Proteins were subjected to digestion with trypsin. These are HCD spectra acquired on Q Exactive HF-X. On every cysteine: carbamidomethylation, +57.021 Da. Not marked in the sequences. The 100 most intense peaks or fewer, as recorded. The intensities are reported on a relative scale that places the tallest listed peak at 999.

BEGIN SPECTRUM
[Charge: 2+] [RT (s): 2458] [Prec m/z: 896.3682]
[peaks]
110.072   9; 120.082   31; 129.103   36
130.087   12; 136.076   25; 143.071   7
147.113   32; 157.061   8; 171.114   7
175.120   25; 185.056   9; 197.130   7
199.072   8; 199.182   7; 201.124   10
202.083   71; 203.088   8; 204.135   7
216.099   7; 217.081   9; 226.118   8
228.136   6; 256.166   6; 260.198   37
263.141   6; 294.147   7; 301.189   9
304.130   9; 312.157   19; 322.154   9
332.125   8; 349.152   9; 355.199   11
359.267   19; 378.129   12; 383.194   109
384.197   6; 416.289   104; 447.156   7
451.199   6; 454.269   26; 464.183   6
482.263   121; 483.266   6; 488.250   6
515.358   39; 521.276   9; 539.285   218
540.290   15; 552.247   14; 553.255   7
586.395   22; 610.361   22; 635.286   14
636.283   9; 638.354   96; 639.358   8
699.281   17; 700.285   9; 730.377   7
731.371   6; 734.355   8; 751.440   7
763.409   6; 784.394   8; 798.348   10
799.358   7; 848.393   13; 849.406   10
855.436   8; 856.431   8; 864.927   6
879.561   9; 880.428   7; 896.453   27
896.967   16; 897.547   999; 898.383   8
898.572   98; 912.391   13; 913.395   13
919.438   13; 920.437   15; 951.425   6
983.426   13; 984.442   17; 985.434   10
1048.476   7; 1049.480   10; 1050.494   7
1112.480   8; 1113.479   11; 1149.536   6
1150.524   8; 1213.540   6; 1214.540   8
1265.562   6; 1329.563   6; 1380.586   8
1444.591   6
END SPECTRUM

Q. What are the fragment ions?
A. 175.120 -> y1, 322.154 -> y2, 451.199 -> y3, 552.247 -> y4, 699.281 -> y5, 798.348 -> y6, 912.391 -> y7, 983.426 -> y8, 1112.480 -> y9, 1213.540 -> y10, 202.083 -> b2, 349.152 -> b3, 464.183 -> b4, 488.250 -> y4-64, 635.286 -> y5-64, 734.355 -> y6-64, 848.393 -> y7-64, 919.438 -> y8-64, 1048.476 -> y9-64, 185.056 -> b2-17, 332.125 -> b3-17, 447.156 -> b4-17, 120.082 -> immonium F, 203.088 -> b2 M+1, 553.255 -> y4 M+1, 636.283 -> y5-64 M+1, 700.285 -> y5 M+1, 799.358 -> y6 M+1, 913.395 -> y7 M+1, 920.437 -> y8-64 M+1, 1214.540 -> y10 M+1

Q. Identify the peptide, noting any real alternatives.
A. SNFDDTEANVM[+15.9949]TEM[+15.9949]R
Confidence: confident, 99%

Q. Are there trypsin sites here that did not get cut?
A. Missed cleavages: none.

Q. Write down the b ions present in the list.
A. b2, b3 and b4.

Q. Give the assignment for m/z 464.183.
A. It is b4 at m/z 464.183: the first 4 residues (SNFD), charge 1+.

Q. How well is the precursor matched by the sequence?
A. Calc. m/z 896.3616, error +7.3 ppm.